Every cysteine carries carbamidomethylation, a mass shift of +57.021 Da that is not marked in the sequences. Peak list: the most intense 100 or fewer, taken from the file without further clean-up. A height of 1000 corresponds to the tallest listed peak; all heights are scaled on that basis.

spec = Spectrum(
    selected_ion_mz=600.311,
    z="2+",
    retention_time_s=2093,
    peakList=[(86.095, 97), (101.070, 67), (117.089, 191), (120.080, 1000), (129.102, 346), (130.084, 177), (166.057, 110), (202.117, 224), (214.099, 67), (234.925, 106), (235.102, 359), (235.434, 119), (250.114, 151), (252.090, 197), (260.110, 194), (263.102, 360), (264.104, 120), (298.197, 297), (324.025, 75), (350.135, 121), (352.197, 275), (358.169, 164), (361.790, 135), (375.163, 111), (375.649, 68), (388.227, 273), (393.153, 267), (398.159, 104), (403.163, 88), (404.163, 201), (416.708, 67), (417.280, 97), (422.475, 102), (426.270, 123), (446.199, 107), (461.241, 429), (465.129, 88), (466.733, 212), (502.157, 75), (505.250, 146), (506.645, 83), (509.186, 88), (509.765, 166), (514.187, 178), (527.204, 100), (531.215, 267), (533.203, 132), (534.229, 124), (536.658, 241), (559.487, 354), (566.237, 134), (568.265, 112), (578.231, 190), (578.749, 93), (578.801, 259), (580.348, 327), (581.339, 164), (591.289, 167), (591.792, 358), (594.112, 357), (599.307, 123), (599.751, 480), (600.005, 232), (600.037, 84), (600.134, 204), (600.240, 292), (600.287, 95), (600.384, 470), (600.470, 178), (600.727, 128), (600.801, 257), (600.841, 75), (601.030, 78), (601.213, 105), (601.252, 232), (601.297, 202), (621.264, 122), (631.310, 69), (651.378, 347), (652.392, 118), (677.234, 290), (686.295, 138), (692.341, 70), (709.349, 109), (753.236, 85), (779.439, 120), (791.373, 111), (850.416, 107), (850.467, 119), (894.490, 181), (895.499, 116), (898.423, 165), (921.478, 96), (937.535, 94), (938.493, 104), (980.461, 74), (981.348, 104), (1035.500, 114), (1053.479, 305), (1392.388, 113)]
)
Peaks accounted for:
* 101.07 = imm Q
* 120.08 = imm F
* 129.10 = y1-H2O
* 130.08 = y1-NH3
* 235.10 = a2
* 263.10 = b2
* 264.10 = b2 iso1
* 350.14 = b3
* 358.17 = internal SAQA
* 403.16 = b4-H2O
* 417.28 = y3
* 531.22 = b5-H2O
* 580.35 = y4
* 591.29 = precursor-H2O++
* 591.79 = precursor-NH3++
* 651.38 = y5
* 779.44 = y6
* 850.47 = y7
* 1035.50 = b9-H2O
* 1053.48 = b9
ID: FDSAQAYK[Carbamyl]VK
ID confidence: strong, 90%
PTMs: carbamylation on K8
Chemical formula: C54H82N14O17
Share of listed intensity explained: 28%
Bond coverage: 7 of 9
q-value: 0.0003
Order not fixed by the main ion series: F1-D2, K8-V9

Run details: Taxonomy: Haloferax mediterranei ATCC 33500. Sample conditions: strain: R-4 (ATCC 33500); material: membrane fraction (detergent micelles); genotype: wild type; treatment: anaerobic with 50 mM nitrate (denitrifying); time: 6 days anaerobic incubation; medium: 20% salt water with 0.5% yeast extract; extract: Triton X-100 solubilised membrane proteins; method: reversed-phase peptide LC, positive ESI QTOF, Auto MS/MS. The protease used was trypsin. For these spectra the fragmentation method was CID.